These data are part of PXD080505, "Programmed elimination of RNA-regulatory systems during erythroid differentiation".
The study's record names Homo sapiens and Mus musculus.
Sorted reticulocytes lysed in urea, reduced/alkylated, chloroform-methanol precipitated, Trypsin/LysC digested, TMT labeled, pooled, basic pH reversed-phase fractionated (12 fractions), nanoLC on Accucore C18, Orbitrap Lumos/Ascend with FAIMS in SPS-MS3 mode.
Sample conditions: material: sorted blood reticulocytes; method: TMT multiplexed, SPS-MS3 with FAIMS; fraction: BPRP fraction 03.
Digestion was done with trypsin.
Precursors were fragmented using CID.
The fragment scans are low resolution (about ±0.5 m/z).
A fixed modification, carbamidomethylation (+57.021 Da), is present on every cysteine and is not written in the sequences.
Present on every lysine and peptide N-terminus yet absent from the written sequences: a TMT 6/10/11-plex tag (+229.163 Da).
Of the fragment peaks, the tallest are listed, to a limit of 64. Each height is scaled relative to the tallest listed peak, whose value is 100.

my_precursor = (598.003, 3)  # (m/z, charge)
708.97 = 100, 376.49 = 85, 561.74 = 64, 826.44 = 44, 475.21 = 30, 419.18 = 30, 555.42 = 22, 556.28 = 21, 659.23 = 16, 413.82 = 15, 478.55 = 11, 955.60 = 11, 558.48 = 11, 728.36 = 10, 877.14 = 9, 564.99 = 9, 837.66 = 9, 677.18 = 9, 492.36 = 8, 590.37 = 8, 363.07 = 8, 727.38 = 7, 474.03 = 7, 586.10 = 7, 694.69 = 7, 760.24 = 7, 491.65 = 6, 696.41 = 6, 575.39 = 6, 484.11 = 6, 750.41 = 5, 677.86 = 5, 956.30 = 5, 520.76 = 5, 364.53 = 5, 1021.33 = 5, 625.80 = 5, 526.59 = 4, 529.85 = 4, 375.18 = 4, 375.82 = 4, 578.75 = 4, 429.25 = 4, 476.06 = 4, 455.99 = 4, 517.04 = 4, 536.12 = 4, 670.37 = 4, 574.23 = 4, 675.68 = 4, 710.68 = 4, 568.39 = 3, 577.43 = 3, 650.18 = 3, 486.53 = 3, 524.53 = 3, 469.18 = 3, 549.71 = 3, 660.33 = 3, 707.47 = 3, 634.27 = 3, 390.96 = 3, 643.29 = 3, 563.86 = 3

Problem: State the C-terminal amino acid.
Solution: Lysine (K).

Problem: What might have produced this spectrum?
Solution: {"VLIDGVECSDVK": "firm"}

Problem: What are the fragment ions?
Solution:
708.97 b11(2+)
376.49 y1
561.74 y8(2+)
826.44 b6
475.21 y2
419.18 y5(2+)
555.42 b3
659.23 b10(2+)
413.82 b6(2+)
478.55 b7(2+)
955.60 b7
558.48 b8(2+)
837.66 y5
677.18 y4
590.37 y3
727.38 b5
476.06 y2 isotope
670.37 b4

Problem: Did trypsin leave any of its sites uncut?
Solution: Zero.

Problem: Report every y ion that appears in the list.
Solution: y1, y2, y3, y4, y5 and y8.

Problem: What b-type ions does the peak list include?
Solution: b3, b4, b5, b6, b7, b8, b10 and b11.

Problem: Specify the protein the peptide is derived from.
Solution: Phosphofurin acidic cluster sorting protein 2 (PACS2, Q86VP3, Homo sapiens), residues 851 to 862 (not unique: other genes encoding it, 1).